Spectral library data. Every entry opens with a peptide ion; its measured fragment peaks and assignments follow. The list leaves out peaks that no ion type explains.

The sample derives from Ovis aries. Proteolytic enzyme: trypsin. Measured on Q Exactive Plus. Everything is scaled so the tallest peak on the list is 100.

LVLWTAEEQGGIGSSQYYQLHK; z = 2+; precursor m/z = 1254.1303
185.164 <37%> = a2
213.160 <89%> = b2
251.151 <11%> = int LH
266.159 <21%> = y2-H2O
272.175 <15%> = int LW-CO
284.171 <33%> = y2
288.134 <14%> = int WT
300.169 <27%> = int LW
302.134 <12%> = int TAE
326.244 <48%> = b3
383.207 <20%> = int LWT-H2O
397.257 <18%> = y3
401.217 <26%> = int LWT
484.324 <12%> = a4
488.211 <12%> = int WTAE
508.290 <14%> = y4-NH3
512.321 <26%> = b4
525.314 <20%> = y4
613.372 <12%> = b5
688.376 <46%> = y5
851.445 <26%> = y6
962.480 <12%> = y7-NH3
1066.530 <23%> = y8
1153.544 <20%> = y9
1192.565 <13%> = y10-H2O
1193.565 <15%> = y10-NH3
1210.583 <89%> = y10
1323.677 <17%> = y11
1380.680 <39%> = y12
1419.676 <11%> = y13-H2O
1420.695 <15%> = y13-NH3
1437.715 <100%> = y13
1548.744 <47%> = y14-NH3
1565.765 <25%> = y14
1676.804 <22%> = y15-H2O
1677.781 <17%> = y15-NH3
1694.797 <35%> = y15
1806.832 <16%> = y16-NH3
1823.849 <31%> = y16
1877.879 <18%> = y17-NH3
1894.897 <45%> = y17
1977.934 <18%> = y18-H2O
1978.911 <13%> = y18-NH3
1995.972 <52%> = y18
2182.019 <14%> = y19
Reliability: 99%